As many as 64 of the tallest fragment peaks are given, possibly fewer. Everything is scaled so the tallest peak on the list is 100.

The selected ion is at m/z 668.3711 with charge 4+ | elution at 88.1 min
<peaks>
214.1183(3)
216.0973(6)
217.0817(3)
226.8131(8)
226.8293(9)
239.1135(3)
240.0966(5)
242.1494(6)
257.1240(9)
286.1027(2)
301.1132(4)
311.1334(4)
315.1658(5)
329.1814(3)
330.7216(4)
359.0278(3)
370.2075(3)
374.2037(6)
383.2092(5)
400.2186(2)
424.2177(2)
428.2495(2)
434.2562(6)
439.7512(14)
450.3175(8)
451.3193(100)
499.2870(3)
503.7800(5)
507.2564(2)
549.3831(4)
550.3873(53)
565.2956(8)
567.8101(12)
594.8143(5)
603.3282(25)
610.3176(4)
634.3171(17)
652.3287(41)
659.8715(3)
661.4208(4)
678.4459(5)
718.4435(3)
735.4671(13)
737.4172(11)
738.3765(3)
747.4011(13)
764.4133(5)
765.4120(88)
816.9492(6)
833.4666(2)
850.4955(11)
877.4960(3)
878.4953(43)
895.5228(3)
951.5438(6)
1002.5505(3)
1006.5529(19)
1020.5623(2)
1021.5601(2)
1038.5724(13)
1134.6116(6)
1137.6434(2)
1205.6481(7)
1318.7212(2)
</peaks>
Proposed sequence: (+304.21)-EMSLLQQALTNVSTDGQVK(+304.21)
Probability correct: 99%
Mods: a TMTpro tag on the N-terminus and a TMTpro tag on K19 | Monoisotopic mass: 2669.4555 Da | Intensity explained: 76% | Bond coverage: 16 of 18
Assignments: {"internal NV": 214.1183, "internal TN": 216.0973, "internal TD": 217.0817, "internal LQ": 242.1494, "internal QQ": 257.1240, "internal DGQ": 301.1132, "internal TNV": 315.1658, "internal LTN": 329.1814, "internal LQQ": 370.2075, "internal ALTN": 400.2186, "internal LTNV": 428.2495, "b1+": 434.2562, "y1+": 451.3193, "y2+": 550.3873, "b2+": 565.2956, "b3-H2O+": 634.3171, "b3+": 652.3287, "y3-NH3+": 661.4208, "y3+": 678.4459, "y4-NH3+": 718.4435, "y4+": 735.4671, "a4+": 737.4172, "b4-H2O+": 747.4011, "b4+": 765.4120, "y5-NH3+": 833.4666, "y5+": 850.4955, "b5+": 878.4953, "y6+": 951.5438, "b6+": 1006.5529, "y7-H2O+": 1020.5623, "y7-H2O+ iso1": 1021.5601, "y7+": 1038.5724, "b7+": 1134.6116, "y8+": 1137.6434, "b8+": 1205.6481}

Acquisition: The sample is from Bdellovibrio bacteriovorus HD100. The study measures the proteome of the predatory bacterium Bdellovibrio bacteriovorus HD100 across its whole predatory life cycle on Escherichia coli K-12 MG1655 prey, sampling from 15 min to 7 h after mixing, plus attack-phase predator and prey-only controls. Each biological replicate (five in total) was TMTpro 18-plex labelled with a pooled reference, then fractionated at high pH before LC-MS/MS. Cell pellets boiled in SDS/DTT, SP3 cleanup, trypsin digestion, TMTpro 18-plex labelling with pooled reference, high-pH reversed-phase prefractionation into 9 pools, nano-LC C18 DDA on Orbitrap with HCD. Conditions of this sample: strain: HD100 and K-12 MG1655; material: cell pellet; genotype: wild type; medium: Ca/HEPES buffer. The peptides result from digestion with trypsin. Instrument of acquisition: Orbitrap Fusion Lumos.